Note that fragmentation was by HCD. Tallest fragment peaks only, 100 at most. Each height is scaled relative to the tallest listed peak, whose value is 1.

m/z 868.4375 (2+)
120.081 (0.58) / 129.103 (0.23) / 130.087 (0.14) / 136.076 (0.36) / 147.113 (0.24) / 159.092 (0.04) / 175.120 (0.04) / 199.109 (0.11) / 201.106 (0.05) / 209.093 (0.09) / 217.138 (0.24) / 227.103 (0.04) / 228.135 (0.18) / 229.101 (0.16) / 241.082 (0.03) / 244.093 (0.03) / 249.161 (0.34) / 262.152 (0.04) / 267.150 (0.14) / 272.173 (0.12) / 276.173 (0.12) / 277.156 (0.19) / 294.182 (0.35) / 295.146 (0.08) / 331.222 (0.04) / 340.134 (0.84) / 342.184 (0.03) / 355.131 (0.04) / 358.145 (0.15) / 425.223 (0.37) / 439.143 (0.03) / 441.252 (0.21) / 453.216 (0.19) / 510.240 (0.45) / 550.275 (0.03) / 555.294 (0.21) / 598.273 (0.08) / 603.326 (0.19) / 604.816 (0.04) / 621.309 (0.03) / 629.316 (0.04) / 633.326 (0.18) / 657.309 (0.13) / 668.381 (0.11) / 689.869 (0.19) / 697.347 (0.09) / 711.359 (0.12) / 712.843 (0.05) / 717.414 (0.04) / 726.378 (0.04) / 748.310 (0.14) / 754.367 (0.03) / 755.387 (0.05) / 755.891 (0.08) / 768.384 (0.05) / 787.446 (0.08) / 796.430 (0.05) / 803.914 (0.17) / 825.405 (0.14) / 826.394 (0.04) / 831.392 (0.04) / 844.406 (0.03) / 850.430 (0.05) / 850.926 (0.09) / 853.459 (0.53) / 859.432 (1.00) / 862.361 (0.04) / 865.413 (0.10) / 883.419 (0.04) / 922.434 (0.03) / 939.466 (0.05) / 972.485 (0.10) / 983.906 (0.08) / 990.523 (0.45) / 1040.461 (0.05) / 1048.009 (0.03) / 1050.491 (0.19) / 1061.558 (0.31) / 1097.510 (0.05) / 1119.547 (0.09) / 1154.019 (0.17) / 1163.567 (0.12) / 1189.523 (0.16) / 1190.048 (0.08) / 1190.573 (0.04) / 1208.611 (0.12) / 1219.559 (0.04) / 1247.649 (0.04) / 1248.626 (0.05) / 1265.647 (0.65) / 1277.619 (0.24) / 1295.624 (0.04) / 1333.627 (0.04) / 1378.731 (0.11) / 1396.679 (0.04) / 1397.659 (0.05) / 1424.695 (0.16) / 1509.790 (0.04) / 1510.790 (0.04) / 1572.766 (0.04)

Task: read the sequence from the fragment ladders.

Since the precursor at m/z 868.4375 has charge 2+, its neutral mass is 1734.860 Da.

y series, C-terminal end first, starting from the mass of water plus a proton (19.018):
y1 147.113: +128.095 = K
y2 294.182: +147.069 = F
y3 441.252: +147.070 = F
y4 555.294: +114.042 = N
y5 668.381: +113.087 = L/I
y6 796.430: +128.049 = Q
y7 853.459: +57.029 = G
y8 990.523: +137.064 = H
y9 1061.558: +71.035 = A
y10 1208.611: +147.053 = F
y11 1265.647: +57.036 = G
y12 1378.731: +113.084 = L/I
Subtract the last y ion from the whole peptide (MH+): 357.14 = unidentified residues

Reading from the N-terminal end, the b series starts at a proton (1.007):
b2 227.103: +226.096 = tentatively E + P, order unknown
b3 358.145: +131.042 = M
b(n) 883.419: +525.274 = unidentified residues
b(n) 1295.624: +412.205 = unidentified residues
Between the last b ion and the whole peptide (MH+ - H2O): 422.23 = unidentified residues

The steps fix <gap 226.096>MLGFAHGQLNFFK, where a mass stands for residues that they leave open. Read L as L or I.

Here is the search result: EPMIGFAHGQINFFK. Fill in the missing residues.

EP weighs 226.095, for the gap of 226.096.
Peptide mass: 1734.855 Da (calculated).

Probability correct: 0.99
Peaks accounted for:
120.081	imm(F)
129.103	y1-H2O+
130.087	y1-NH3+
147.113	y1+
199.109	a2+
201.106	int PM-CO
209.093	b2-H2O+
227.103	b2+
228.135	int IN
229.101	int PM
267.150	int FF-CO
276.173	y2-H2O+
277.156	y2-NH3+
294.182	y2+
295.146	int FF
340.134	b3-H2O+
342.184	int PMI
358.145	b3+
441.252	y3+
453.216	b4-H2O+
510.240	b5-H2O+
555.294	y4+
604.816	y10++
633.326	y11++
657.309	b6-H2O+
668.381	y5+
689.869	y12++
712.843	b13-H2O++
755.387	y13++
755.891	y13++ M+1
796.430	y6+
803.914	y14++
853.459	y7+
859.432	p-H2O++
865.413	b8-H2O+
883.419	b8+
922.434	b9-H2O+
990.523	y8+
1050.491	b10-H2O+
1061.558	y9+
1163.567	b11-H2O+
1208.611	y10+
1248.626	y11-NH3+
1265.647	y11+
1277.619	b12-H2O+
1295.624	b12+
1378.731	y12+
1424.695	b13-H2O+